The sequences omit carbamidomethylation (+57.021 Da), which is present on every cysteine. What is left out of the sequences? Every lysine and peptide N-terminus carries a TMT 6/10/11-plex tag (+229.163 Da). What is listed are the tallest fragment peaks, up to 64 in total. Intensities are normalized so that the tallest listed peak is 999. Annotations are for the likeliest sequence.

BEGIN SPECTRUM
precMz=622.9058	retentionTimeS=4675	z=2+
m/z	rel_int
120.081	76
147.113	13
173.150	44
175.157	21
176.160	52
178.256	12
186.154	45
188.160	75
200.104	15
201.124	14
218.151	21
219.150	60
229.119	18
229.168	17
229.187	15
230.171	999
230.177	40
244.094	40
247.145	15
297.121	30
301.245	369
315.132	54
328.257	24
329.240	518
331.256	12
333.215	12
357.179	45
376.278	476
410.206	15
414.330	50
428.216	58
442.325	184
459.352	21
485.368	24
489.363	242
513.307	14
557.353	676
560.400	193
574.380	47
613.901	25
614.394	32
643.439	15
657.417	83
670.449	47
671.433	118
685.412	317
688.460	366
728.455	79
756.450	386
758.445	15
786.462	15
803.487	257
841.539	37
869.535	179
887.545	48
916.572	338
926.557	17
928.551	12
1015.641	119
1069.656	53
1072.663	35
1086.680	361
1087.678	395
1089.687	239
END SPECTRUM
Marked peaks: 200.104 internal QA, 201.124 internal ID-CO, 229.119 internal ID, 230.171 intact tag, 244.094 internal DQ, 301.245 a1, 315.132 internal DQA, 329.240 b1, 357.179 internal IDQ, 376.278 y1, 414.330 a2, 428.216 internal IDQA, 442.325 b2, 489.363 y2, 557.353 b3, 560.400 y3, 613.901 parent-H2O 2+, 614.394 parent-NH3 2+, 657.417 a4, 670.449 y4-H2O, 671.433 y4-NH3, 685.412 b4, 688.460 y4, 728.455 a5, 756.450 b5, 786.462 y5-NH3, 803.487 y5, 841.539 a6, 869.535 b6, 916.572 y6
Proposed peptides:
- VIDQAIK [99%]
Molecular formula: C51[13C]8H103N11[15N]2O15; Monoisotopic mass: 1243.7906 Da; Intensity explained: 76%; Bond coverage: 6 of 6; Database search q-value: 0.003; Source protein: Methyl-accepting chemotaxis sensory transducer (Dhaf_1610, B8FPD3)

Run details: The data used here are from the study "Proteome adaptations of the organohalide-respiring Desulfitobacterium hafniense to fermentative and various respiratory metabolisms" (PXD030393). Sample species: Desulfitobacterium hafniense DCB-2. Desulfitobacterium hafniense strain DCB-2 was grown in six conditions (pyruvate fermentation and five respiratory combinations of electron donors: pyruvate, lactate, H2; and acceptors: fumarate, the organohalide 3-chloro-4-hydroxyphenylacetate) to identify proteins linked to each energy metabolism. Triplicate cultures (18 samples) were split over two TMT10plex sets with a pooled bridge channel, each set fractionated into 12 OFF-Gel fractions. Recorded for this sample: strain: DCB-2; material: cells; extract: OFF-Gel peptide fraction; fraction: 06. enzyme=trypsin. Precursors were fragmented using HCD; instrument: Orbitrap Fusion Lumos.